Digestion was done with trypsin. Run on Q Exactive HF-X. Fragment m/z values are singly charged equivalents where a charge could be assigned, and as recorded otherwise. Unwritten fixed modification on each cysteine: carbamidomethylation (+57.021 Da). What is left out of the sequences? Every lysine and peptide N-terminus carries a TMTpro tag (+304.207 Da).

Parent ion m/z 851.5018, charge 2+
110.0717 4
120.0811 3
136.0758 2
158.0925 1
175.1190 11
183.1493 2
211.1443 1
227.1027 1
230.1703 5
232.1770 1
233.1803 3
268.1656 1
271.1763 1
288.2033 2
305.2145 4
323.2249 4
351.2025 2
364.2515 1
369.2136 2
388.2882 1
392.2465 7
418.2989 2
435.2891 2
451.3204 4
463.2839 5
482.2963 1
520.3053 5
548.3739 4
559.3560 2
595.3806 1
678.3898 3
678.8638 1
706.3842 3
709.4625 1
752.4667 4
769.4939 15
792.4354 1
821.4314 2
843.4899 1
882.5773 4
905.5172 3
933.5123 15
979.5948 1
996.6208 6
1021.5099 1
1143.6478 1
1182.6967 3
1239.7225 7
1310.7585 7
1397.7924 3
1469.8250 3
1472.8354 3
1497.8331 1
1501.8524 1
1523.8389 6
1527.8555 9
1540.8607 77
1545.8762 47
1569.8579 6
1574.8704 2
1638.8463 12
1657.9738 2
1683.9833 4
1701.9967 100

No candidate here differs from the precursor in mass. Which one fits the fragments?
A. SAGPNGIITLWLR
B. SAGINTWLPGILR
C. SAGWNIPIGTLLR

The answer is C, SAGWNIPIGTLLR. Count of matched b and y ions: 9 for A, 9 for B and 15 for C.

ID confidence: very strong, 99%
Matched peaks:
1702.00,parent
769.49,y7
933.51,b6
175.12,y1
1239.72,y11
392.25,b1
1310.76,y12
996.62,y9
463.28,b2
520.31,b3
305.21,intact tag
752.47,y7-NH3
882.58,y8
1182.70,y10
905.52,a6
706.38,b4
678.39,a4
559.36,y5
288.20,y2
369.21,int(PIGT)
435.29,a2
158.09,y1-NH3
979.59,y9-NH3
268.17,int(PIG)
271.18,y2-NH3
595.38,int(PIGTLL)
1143.65,b8
364.25,a1
482.30,int(PIGTL)